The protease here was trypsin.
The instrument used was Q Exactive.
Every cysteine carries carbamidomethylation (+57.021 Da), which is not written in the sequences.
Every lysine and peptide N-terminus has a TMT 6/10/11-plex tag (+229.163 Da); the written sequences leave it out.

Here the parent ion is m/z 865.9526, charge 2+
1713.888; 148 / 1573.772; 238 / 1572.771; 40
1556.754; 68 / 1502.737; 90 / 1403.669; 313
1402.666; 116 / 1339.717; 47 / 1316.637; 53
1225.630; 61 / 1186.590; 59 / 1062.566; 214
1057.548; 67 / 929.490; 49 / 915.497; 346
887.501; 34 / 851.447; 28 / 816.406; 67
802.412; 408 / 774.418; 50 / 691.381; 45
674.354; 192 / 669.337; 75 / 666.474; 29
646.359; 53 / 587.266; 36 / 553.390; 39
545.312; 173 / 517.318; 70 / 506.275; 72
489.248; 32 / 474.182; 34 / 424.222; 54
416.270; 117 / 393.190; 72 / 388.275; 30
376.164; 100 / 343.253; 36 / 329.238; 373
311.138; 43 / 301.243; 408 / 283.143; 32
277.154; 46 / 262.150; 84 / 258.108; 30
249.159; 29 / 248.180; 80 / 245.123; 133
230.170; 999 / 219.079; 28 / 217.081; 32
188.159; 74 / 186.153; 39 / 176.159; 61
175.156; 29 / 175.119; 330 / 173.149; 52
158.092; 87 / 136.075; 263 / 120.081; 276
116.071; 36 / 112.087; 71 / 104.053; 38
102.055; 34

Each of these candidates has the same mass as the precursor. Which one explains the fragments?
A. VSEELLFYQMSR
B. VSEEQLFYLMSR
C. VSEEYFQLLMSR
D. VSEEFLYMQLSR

Choice B (VSEEQLFYLMSR).

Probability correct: 99%
Matched peaks: 230.170 intact tag | 301.243 a1 | 802.412 b5 | 329.238 b1 | 915.497 b6 | 175.119 y1 | 120.081 imm F | 136.075 imm Y | 1062.566 b7 | 674.354 b4 | 545.312 b3 | 245.123 y2-NH3 | 416.270 b2 | 1402.666 y11 | 376.164 y3-NH3 | 158.092 y1-NH3 | 262.150 y2 | 669.337 y5 | 393.190 y3 | 506.275 y4 | 112.087 imm R-NH3 | 517.318 a3 | 816.406 y6 | 1057.548 y8 | 1225.630 b8 | 1186.590 y9 | 424.222 int LFY | 646.359 a4 | 774.418 a5 | 929.490 y7 | 277.154 int YL | 311.138 int FY | 104.053 imm M | 887.501 a6 | 474.182 int SEEQ | 102.055 imm E | 489.248 y4-NH3 | 217.081 int SE | 283.143 int FY-CO | 388.275 a2 | 258.108 int EQ | 249.159 int YL-CO | 219.079 int MS